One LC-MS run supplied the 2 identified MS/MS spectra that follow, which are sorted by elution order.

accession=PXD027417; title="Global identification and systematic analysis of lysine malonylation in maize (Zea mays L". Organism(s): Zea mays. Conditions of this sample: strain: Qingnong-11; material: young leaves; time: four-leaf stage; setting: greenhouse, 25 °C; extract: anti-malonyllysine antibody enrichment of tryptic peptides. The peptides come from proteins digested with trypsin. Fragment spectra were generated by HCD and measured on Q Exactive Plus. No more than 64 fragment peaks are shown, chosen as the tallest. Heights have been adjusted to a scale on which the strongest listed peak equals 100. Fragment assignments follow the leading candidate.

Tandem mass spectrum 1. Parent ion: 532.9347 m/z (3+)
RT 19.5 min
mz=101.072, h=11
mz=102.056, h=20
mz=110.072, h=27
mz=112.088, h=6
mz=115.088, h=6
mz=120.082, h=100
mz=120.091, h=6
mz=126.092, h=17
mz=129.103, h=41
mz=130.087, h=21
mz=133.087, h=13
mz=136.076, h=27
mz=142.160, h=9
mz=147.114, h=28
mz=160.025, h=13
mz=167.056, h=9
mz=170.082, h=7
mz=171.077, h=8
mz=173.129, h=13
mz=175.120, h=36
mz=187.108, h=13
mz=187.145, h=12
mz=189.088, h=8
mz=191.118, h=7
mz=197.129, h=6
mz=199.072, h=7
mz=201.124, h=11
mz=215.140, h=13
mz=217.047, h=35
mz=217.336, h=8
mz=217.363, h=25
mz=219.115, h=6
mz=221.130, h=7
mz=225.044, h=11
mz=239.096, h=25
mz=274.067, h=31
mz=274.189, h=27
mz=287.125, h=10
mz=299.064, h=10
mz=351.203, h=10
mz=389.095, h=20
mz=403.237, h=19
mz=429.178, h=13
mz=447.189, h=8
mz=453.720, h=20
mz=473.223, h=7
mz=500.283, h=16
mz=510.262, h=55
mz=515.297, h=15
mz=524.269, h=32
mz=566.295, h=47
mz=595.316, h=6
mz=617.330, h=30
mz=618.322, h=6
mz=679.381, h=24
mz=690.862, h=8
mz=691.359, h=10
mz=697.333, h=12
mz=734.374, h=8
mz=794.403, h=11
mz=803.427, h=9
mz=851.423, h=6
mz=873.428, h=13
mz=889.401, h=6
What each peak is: y1 at 175.12, y7^2 at 453.72, y8^2 at 510.26, y10^2 at 617.33, y11^2 at 690.86, y12^2 at 734.37, y7-NH3 at 889.40, b2-H2O at 199.07, b4-H2O at 447.19, a1 at 102.06, a2 at 189.09, imm R-NH3 at 112.09, imm F at 120.08, y11^2 M+1 at 691.36
Candidate: ESFTILSTEEERR (fairly high, 95%)
Error: +2.0 ppm; Matched intensity: 29%; Residues the ladder does not order: T4-I5, S7-R12

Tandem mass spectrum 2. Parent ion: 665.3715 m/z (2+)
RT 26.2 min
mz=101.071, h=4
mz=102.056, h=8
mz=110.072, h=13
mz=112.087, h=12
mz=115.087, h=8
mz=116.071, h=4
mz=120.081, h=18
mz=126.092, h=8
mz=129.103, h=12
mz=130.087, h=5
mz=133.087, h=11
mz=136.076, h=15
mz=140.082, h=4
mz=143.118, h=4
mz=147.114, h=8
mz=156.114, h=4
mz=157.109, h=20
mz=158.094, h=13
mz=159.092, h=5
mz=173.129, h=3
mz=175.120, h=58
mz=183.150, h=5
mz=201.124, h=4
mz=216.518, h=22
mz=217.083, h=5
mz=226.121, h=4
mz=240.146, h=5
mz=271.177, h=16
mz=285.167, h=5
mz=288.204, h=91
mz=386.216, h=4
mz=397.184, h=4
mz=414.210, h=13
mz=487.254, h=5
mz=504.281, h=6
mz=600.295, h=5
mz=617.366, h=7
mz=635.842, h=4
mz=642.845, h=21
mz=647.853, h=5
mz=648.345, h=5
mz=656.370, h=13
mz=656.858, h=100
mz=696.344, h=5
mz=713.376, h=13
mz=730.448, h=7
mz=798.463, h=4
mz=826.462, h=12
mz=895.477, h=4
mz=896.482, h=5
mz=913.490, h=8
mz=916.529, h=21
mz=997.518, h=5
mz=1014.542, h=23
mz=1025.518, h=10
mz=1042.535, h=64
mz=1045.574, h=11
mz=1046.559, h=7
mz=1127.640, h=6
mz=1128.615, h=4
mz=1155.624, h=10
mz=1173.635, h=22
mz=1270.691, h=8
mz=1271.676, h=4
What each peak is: y1 at 175.12, y2 at 288.20, y4 at 504.28, y5 at 617.37, y6 at 730.45, y7 at 916.53, y8 at 1045.57, y9 at 1173.64, b2 at 285.17, b3 at 414.21, b4 at 600.30, b5 at 713.38, b6 at 826.46, b7 at 913.49, b8 at 1042.54, b9 at 1155.62, y1-H2O at 157.11, y1-NH3 at 158.09, y2-NH3 at 271.18, y4-NH3 at 487.25, b3-NH3 at 397.18, b5-NH3 at 696.34, b7-H2O at 895.48, b8-NH3 at 1025.52, a3 at 386.22, a6 at 798.46, a8 at 1014.54, a9 at 1127.64, p-H2O^2 at 656.37, p-NH3^2 at 656.86, internal LS-CO at 173.13, internal LS at 201.12, internal SE at 217.08, imm Q at 101.07, imm E at 102.06, imm R-NH3 at 112.09, imm W at 159.09
Candidate: RQEWLLSELR (high, 99%)
Error: +6.3 ppm; Matched intensity: 74%; Residues the ladder does not order: none